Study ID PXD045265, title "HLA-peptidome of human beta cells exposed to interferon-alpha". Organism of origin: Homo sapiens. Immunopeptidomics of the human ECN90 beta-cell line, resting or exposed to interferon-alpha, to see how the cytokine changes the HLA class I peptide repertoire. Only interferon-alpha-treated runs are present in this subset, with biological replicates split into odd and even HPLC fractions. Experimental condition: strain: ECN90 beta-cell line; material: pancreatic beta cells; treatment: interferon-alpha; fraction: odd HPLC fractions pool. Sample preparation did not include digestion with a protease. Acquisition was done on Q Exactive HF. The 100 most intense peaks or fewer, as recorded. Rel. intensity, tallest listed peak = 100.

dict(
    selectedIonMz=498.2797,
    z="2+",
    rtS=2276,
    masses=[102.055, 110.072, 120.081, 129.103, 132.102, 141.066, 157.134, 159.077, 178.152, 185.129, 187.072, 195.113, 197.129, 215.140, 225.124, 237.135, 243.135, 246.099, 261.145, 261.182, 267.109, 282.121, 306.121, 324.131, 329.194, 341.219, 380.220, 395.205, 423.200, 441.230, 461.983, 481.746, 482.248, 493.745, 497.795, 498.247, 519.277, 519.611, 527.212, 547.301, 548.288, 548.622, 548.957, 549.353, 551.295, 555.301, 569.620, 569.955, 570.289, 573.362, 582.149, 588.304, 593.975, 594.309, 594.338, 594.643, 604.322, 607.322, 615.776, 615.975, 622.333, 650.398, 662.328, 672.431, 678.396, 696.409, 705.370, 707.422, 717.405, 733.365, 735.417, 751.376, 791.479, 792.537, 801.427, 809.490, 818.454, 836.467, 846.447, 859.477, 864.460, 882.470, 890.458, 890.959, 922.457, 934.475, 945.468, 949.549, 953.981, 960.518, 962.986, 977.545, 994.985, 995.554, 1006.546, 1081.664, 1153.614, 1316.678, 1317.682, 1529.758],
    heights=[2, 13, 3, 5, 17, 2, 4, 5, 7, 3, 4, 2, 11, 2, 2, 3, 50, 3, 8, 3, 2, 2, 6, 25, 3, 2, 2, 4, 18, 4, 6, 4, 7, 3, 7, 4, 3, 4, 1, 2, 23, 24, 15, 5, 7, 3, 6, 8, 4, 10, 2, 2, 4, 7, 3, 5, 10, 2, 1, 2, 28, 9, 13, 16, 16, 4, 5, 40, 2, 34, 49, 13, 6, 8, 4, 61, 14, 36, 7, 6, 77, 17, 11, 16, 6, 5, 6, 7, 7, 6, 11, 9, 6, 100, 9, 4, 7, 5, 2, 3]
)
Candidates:
1. GEHVKAIEI 99%
PTMs: none
Molecular formula: C44H74N12O14
Theoretical neutral mass: 994.5447 Da
Mass error: +0.1 ppm
Bond coverage: 7 of 8
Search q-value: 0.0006
Source protein: Intraflagellar transport protein 122 homolog (IFT122, Q9HBG6)
Residues: 775-783
Organism: Homo sapiens
Observed mass: 994.545 Da
Order not fixed by the main ion series: G1-E2
Labelled peaks: 995.554 precursor, 864.460 b8, 809.490 y7, 243.135 y2-H2O, 735.417 b7, 707.422 a7, 836.467 a8, 622.333 b6, 324.131 b3, 423.200 b4, 132.102 y1, 672.431 y6, 110.072 immonium H, 604.322 b6-H2O, 573.362 y5, 261.145 y2, 846.447 b8-H2O, 551.295 b5, 306.121 b3-H2O, 791.479 y7-H2O, 159.077 a2, 395.205 a4, 187.072 b2, 594.338 a6, 102.055 immonium E, 717.405 b7-H2O